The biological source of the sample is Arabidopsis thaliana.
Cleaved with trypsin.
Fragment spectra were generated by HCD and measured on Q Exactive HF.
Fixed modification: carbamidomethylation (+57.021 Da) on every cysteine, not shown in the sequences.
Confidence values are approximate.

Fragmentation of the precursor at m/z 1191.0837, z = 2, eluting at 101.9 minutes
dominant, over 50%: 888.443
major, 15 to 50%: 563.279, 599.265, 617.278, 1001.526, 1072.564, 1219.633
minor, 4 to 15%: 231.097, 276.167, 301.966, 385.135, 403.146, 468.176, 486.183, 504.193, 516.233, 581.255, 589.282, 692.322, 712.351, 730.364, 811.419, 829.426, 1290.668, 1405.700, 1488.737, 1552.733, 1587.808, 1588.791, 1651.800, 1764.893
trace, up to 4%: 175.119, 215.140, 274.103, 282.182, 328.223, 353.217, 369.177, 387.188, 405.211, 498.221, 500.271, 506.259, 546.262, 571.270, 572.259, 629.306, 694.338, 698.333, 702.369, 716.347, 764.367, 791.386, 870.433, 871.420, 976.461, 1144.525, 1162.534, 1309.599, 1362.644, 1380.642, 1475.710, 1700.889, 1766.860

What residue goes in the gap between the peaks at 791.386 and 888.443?
The interval measures 97.057 and matches proline (P), residue mass 97.053.

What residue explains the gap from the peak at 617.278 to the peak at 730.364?
Gap: 113.086 | Match: leucine or isoleucine (L/I) | Residue mass: 113.084

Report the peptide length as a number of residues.
It contains 22 residues.

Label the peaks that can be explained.
y(1) +R at 175.119, y(2) +T at 276.167, y(3) +E at 405.211, y(4) +T at 506.259, y(5) +G at 563.279, y(6) +E at 692.322, y(7) +V at 791.386, y(8) +P at 888.443, y(9) +L at 1001.526, y(10) +A at 1072.564, y(11) +F at 1219.633, y(12) +A at 1290.668, y(13) +D at 1405.700, y(14) +M(ox) at 1552.733, y(15) +V at 1651.800, y(16) +I at 1764.893, b(2) +TE at 231.097, b(4) +GD at 403.146, b(5) +T at 504.193, b(6) +I at 617.278, b(7) +I at 730.364, b(8) +V at 829.426, b(9) +M(ox) at 976.461, b(11) +DA at 1162.534, b(12) +F at 1309.599, b(13) +A at 1380.642, y(8)-18 at 870.433, y(8)-17 at 871.420, y(14)-64 at 1488.737, y(15)-64 at 1587.808, y(16)-64 at 1700.889, b(4)-18 at 385.135, b(5)-18 at 486.183, b(6)-18 at 599.265, b(7)-18 at 712.351, b(8)-18 at 811.419, b(11)-18 at 1144.525, b(14)-18 at 1475.710, a(6) at 589.282, a(7) at 702.369, TI internal at 215.140, GDT internal at 274.103, ALP internal at 282.182, TII internal at 328.223, GDTI internal at 387.188

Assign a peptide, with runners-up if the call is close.
TEGDTIIVM(ox)DAFALPVEGTETR, firm, 99%

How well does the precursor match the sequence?
Compared with the calculated m/z (1191.0807), the error amounts to +2.5 ppm.